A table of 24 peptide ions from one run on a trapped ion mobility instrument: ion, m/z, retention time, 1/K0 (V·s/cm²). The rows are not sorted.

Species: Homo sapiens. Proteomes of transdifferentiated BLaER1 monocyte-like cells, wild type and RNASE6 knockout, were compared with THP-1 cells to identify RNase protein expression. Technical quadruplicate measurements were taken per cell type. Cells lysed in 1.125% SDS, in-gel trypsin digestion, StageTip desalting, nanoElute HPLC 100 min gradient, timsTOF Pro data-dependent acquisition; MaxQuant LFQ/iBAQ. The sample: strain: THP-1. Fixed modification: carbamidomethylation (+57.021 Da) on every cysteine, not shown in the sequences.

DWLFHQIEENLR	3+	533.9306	83.5	0.792
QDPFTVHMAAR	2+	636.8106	35.4	0.953
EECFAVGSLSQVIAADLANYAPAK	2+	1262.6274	92.5	1.318
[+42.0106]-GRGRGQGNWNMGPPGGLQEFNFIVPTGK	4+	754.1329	77.5	0.843
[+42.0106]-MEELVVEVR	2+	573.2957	82.1	0.910
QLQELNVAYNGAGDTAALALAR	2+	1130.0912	75.6	1.259
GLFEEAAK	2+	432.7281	27.7	0.777
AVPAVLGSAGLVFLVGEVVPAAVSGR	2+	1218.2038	95.2	1.494
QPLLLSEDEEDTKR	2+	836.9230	32.7	1.103
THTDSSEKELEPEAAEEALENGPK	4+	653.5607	49.3	0.946
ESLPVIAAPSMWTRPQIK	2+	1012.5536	74.5	1.206
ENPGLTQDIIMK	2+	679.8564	53.1	0.959
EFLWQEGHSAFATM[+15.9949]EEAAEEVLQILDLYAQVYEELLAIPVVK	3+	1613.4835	95.5	1.317
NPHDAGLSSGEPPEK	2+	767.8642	9.9	0.996
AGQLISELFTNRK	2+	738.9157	64.8	1.027
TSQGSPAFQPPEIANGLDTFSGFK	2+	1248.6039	84.8	1.286
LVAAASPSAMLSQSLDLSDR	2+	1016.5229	79.8	1.219
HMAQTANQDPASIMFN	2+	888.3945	57.0	1.087
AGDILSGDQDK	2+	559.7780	27.8	0.871
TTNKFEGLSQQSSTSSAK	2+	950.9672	15.4	1.121
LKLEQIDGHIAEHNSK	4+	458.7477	26.4	0.739
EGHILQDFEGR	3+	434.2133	35.4	0.726
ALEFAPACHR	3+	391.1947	23.4	0.729
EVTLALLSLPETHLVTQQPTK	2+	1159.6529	83.0	1.364